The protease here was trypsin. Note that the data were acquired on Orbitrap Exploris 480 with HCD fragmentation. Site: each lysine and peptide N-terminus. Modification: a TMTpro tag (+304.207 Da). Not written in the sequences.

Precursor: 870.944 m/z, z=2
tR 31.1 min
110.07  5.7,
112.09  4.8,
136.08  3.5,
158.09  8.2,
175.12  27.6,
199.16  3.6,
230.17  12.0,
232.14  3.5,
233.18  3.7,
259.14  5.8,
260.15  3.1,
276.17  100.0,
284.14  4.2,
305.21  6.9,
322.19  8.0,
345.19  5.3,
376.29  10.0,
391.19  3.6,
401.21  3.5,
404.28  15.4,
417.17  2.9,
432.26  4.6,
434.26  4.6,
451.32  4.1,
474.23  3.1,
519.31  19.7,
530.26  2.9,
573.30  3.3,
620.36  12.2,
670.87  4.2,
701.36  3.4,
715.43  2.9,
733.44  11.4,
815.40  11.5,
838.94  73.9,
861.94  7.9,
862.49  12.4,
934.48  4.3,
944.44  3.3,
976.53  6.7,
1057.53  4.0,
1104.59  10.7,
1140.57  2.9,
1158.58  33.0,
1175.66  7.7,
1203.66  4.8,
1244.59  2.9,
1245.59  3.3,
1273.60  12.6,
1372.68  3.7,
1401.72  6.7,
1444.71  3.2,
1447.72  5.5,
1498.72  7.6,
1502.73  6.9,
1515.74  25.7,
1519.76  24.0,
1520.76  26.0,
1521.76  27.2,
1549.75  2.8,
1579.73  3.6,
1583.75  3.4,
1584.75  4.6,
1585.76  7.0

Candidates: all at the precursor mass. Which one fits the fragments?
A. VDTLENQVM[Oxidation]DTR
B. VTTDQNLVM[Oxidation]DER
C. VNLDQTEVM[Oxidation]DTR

Answer: A
Compare the matched b and y ions: 11 for A, 3 for B and 6 for C.

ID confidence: 0.99
Peak assignments: y2 276.17 | precursor-CH4SO++ 838.94 | y10-CH4SO 1158.58 | y1 175.12 | b2 519.31 | b1 404.28 | y11-CH4SO 1273.60 | b5 862.49 | b3 620.36 | y7-CH4SO 815.40 | b4 733.44 | b7 1104.59 | a1 376.29 | y1-NH3 158.09 | precursor-H2O++ 861.94 | a8 1175.66 | whole tag 305.21 | b10-CH4SO 1401.72 | b6 976.53 | y2-NH3 259.14 | b10-H2O 1447.72 | b8 1203.66 | imm(R-NH3) 112.09 | y9-CH4SO 1057.53 | y3 391.19 | y6-CH4SO 701.36 | y8-CH4SO 944.44 | y5-CH4SO 573.30 | y4-CH4SO 474.23 | b4-H2O 715.43 | b11-NH3 1549.75